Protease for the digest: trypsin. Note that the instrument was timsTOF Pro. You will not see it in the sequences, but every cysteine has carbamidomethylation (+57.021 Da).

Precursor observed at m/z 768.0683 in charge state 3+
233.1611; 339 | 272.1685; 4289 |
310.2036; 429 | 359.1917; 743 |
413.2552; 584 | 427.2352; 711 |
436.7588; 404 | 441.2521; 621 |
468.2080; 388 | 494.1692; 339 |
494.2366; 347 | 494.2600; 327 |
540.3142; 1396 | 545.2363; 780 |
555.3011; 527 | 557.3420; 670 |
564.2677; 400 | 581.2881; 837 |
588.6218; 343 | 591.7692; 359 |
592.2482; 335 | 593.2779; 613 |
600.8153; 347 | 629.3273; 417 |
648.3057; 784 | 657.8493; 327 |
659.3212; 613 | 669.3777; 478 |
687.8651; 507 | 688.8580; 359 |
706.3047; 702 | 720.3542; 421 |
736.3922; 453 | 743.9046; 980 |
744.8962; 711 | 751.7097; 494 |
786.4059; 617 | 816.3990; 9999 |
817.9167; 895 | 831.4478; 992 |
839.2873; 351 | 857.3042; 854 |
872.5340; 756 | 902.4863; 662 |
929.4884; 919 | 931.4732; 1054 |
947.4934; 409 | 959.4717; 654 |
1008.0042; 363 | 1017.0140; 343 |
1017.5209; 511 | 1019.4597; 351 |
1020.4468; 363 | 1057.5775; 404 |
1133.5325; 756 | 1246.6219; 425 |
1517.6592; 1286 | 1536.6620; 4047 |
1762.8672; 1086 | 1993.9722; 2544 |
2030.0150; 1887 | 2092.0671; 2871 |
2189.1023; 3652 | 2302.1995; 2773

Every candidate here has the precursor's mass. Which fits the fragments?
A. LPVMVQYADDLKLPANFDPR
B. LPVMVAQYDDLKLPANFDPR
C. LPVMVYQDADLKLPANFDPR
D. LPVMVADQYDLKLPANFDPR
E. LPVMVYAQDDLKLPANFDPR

LPVMVQYADDLKLPANFDPR, candidate A. The counts of b and y ions that match are 17 for A, 14 for B, 15 for C, 13 for D and 14 for E.

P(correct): 99%
What each peak is: 272.1685 (y(2)) | 413.2552 (a(4)) | 427.2352 (int(PVMV)) | 441.2521 (b(4)) | 540.3142 (b(5)) | 545.2363 (int(PANFD)) | 648.3057 (y(5)) | 736.3922 (y(13)++) | 743.9046 (b(13)++) | 816.3990 (y(7)) | 817.9167 (y(14)++) | 831.4478 (b(7)) | 902.4863 (b(8)) | 929.4884 (y(8)) | 931.4732 (y(16)++) | 1017.5209 (b(9)) | 1057.5775 (y(9)) | 1762.8672 (y(15)) | 2092.0671 (y(18)) | 2189.1023 (y(19)) | 2302.1995 (parent)